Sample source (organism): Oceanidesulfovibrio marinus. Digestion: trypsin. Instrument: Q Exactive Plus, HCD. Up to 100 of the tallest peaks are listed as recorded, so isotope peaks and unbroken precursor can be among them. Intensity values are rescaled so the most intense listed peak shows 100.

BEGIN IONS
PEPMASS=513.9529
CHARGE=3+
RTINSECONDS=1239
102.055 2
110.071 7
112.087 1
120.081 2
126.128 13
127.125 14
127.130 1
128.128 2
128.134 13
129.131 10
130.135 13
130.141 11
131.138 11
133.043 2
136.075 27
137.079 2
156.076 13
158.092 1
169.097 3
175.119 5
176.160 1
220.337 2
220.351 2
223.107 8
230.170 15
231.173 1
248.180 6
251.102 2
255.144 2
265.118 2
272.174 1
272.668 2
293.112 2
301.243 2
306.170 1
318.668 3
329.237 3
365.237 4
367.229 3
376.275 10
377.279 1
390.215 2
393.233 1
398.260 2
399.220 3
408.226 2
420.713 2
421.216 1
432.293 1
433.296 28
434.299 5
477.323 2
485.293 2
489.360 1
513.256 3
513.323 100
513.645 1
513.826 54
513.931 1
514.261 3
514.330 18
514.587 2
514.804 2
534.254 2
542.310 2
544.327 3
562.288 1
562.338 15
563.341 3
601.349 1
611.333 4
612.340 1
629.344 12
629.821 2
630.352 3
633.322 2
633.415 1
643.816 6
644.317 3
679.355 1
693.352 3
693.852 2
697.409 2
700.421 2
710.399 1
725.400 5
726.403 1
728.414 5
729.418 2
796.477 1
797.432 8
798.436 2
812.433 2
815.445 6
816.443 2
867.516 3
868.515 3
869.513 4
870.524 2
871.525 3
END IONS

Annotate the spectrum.
y(1) +K[+229.1629] 376.275
y(2) +G 433.296
y(3) +E 562.338
y(4) +Y 725.400
y(5) +S 812.433
b(2) +[+229.1629]-PA 398.260
b(3) +S 485.293
b(4) +G 542.310
b(5) +S 629.344
b(6) +V 728.414
b(7) +S 815.445
y(3)-H2O 544.327
y(3)-H2O 2+ 272.668
b(5)-H2O 611.333
b(6)-H2O 710.399
b(7)-H2O 797.432
a(5) 601.349
a(6) 700.421
internal SY-CO 223.107
internal SY 251.102
internal YE-CO 265.118
internal YE 293.112
imm E 102.055
imm Y 136.075
tag ion 230.170
reporter ion 126.128
reporter ion 127.125
reporter ion 127.130
reporter ion 128.128
reporter ion 128.134
reporter ion 129.131
reporter ion 130.135
reporter ion 130.141
reporter ion 131.138
imm Y iso1 137.079
tag ion iso1 231.173
y(1) iso1 377.279
y(2) iso1 434.299
y(3) iso1 563.341
b(5)-H2O iso1 612.340
b(5) iso1 630.352
y(4) iso1 726.403
b(6) iso1 729.418
b(7)-H2O iso1 798.436
b(7) iso1 816.443

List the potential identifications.
[+229.1629]-PASGSVSYEGK[+229.1629]
Confidence: 99%

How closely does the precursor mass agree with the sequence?
Theoretical m/z = 513.9521, thus error = +1.5 ppm.